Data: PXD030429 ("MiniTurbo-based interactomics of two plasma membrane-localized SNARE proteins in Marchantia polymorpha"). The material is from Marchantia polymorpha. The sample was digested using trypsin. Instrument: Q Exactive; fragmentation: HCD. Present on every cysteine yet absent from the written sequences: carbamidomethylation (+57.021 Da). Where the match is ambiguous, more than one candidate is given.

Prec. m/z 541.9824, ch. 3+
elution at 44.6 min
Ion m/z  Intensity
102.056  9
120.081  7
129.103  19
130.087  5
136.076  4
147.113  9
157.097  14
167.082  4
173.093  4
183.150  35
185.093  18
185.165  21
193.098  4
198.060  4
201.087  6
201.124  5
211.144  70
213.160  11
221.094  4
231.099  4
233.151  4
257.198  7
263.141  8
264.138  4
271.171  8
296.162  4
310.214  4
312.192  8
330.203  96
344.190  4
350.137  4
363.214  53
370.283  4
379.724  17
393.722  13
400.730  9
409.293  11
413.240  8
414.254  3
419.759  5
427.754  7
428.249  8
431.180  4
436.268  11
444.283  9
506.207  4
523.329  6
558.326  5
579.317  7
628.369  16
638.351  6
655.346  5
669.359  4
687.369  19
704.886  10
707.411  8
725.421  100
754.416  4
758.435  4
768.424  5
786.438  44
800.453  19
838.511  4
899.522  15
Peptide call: KKTEAEVLPSPPTVK (very high, 99%)
PTMs: none; Chemical formula: C73H126N18O23; Calculated mass: 1622.9243 Da; Explained intensity: 80%; Bond coverage: 9 of 14; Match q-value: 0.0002; Order taken from the database: T3-A5, P12-V14
Peaks accounted for:
| m/z | ion |
|---|---|
| 725.42 | y7 |
| 330.20 | y3-NH3 |
| 211.14 | int. LP |
| 363.21 | y7^2+ |
| 786.44 | b7 |
| 183.15 | int. LP-CO |
| 185.17 | int. VL-CO |
| 687.37 | b6 |
| 129.10 | b2^2+ |
| 185.09 | int. PS |
| 628.37 | y6 |
| 899.52 | b8 |
| 157.10 | int. PS-CO |
| 393.72 | b7^2+ |
| 213.16 | int. VL |
| 444.28 | y4 |
| 102.06 | imm(E) |
| 147.11 | y1 |
| 271.17 | y5^2+ |
| 707.41 | y7-H2O |
| 413.24 | int. AEVL |
| 579.32 | int. PSPPTV |
| 257.20 | b2 |
| 523.33 | y5-H2O |
| 201.09 | int. EA |
| 130.09 | y1-NH3 |
| 201.12 | int. TV |
| 768.42 | b7-H2O |
| 419.76 | y8^2+ |
| 558.33 | b5 |
| 838.51 | y8 |
| 431.18 | int. TEAE |
| 296.16 | int. PPT |
| 167.08 | int. PS-H2O |
| 173.09 | int. EA-CO |
| 231.10 | int. TE |
| 344.19 | b6^2+ |
| 669.36 | b6-H2O |
| 310.21 | int. VLP |